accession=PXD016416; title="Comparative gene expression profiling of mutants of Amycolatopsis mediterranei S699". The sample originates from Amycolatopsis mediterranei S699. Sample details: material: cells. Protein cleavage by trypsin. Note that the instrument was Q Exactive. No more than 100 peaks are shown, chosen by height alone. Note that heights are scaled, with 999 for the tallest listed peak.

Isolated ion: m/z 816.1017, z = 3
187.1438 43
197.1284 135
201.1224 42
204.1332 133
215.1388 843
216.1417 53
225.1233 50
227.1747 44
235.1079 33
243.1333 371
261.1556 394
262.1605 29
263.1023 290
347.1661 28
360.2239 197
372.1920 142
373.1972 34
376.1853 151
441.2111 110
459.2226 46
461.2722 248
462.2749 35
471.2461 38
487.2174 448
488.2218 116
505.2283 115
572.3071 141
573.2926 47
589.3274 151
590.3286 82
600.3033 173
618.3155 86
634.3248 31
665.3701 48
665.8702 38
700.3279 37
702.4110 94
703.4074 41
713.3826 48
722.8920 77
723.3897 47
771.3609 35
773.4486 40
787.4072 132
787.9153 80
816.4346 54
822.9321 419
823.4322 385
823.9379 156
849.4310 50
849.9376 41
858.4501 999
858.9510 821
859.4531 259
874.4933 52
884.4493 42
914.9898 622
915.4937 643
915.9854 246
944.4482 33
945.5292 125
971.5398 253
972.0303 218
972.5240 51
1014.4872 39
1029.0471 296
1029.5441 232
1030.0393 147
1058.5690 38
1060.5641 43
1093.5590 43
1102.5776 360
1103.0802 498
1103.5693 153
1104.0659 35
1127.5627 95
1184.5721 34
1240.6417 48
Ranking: {"ELFDLLAAEDRIDATAIQTVGGK": "99%"}
Calculated monoisotopic mass: 2445.2751 Da; Backbone bonds with an ion: 19 of 22; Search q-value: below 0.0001; Protein match: O-methyltransferase family protein (RAM_09260, A0A9R0NTJ5); Residues the ladder does not order: E1-L2, R11-I12, G22-K23
Interpreted peaks: 204.1332: y2+, 261.1556: y3+, 360.2239: y4+, 461.2722: y5+, 589.3274: y6+, 702.4110: y7+, 773.4486: y8+, 874.4933: y9+, 945.5292: y10+, 1060.5641: y11+, 665.3701: y13++, 722.8920: y14++, 787.4072: y15++, 822.9321: y16++, 858.4501: y17++, 914.9898: y18++, 971.5398: y19++, 1029.0471: y20++, 1102.5776: y21++, 243.1333: b2+, 505.2283: b4+, 618.3155: b5+, 1093.5590: b20++, 572.3071: y6-NH3+, 849.4310: y17-H2O++, 225.1233: b2-H2O+, 372.1920: b3-H2O+, 487.2174: b4-H2O+, 600.3033: b5-H2O+, 713.3826: b6-H2O+, 215.1388: a2+, 201.1224: internal-TV, 227.1747: internal-LL, 235.1079: internal-FD-CO, 263.1023: internal-FD, 376.1853: internal-LFD, 216.1417: a2+ isotope, 262.1605: y3+ isotope, 373.1972: b3-H2O+ isotope, 462.2749: y5+ isotope, 488.2218: b4-H2O+ isotope, 590.3286: y6+ isotope, 665.8702: y13++ isotope, 723.3897: y14++ isotope, 787.9153: y15++ isotope, 823.4322: y16++ isotope, 823.9379: y16++ 2nd isotope, 849.9376: y17-H2O++ isotope, 858.9510: y17++ isotope, 859.4531: y17++ 2nd isotope, 915.4937: y18++ isotope, 1029.5441: y20++ isotope, 1030.0393: y20++ 2nd isotope, 1103.0802: y21++ isotope